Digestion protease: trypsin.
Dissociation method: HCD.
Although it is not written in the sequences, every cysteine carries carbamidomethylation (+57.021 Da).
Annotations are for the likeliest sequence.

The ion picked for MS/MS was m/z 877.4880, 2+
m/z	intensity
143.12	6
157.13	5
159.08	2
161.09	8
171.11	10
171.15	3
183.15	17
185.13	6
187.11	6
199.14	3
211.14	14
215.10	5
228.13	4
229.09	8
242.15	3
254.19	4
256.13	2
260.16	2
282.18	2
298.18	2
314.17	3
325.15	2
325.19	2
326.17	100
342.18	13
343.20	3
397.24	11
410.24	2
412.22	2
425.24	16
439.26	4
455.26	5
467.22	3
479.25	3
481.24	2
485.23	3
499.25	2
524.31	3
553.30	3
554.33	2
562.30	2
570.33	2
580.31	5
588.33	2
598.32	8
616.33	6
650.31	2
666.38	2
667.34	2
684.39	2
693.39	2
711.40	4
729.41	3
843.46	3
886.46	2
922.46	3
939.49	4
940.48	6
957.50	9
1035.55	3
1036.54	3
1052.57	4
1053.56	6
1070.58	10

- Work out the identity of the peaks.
  157.13 -> a2, 161.09 -> y2, 185.13 -> b2, 242.15 -> b3, 260.16 -> y3, 314.17 -> internal DVV, 325.19 -> b4-H2O, 326.17 -> internal PLD, 342.18 -> internal INN, 343.20 -> b4, 412.22 -> b5-H2O, 425.24 -> internal PLDV, 439.26 -> internal LPLD, 455.26 -> internal INNL, 499.25 -> b6-H2O, 524.31 -> internal PLDVV, 588.33 -> a7, 598.32 -> b7-H2O, 616.33 -> b7, 666.38 -> y7-H2O, 684.39 -> y7, 711.40 -> b8-H2O, 729.41 -> b8, 843.46 -> b9, 939.49 -> b10-H2O, 940.48 -> b10-NH3, 957.50 -> b10, 1052.57 -> b11-H2O, 1053.56 -> b11-NH3, 1070.58 -> b11

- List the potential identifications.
  LAGTSSVINNLPLDVVAA
Confidence in the match: very strong, 99%
Other candidates: -